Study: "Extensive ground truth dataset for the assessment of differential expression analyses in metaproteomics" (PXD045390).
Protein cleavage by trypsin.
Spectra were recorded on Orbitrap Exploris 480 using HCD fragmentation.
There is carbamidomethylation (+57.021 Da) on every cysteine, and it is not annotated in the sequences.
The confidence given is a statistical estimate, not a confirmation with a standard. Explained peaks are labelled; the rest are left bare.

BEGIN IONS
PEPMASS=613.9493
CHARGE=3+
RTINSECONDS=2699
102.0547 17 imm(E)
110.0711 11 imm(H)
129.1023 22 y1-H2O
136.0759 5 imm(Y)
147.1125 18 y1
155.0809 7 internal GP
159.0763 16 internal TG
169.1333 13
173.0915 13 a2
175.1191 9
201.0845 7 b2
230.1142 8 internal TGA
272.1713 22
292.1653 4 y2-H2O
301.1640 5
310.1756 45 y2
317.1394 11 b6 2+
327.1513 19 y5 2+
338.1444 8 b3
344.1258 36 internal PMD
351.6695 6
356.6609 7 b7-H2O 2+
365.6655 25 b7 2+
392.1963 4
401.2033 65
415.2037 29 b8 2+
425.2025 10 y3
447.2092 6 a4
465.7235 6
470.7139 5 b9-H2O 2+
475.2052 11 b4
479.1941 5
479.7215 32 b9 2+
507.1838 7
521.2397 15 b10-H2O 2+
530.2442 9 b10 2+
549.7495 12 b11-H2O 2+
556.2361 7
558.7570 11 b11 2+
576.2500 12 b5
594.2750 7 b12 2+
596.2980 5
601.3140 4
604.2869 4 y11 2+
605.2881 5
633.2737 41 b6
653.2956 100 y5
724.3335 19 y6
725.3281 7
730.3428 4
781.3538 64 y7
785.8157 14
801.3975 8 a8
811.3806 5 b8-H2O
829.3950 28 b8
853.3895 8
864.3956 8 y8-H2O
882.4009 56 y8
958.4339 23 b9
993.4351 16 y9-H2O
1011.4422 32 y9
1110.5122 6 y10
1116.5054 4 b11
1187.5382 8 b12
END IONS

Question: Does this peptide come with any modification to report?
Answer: None to report.

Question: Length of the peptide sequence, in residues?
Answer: Residues: 17.

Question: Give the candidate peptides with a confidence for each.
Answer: AEHHTGPVETGAPMDYK
Probability correct: 0.99
Could also be: none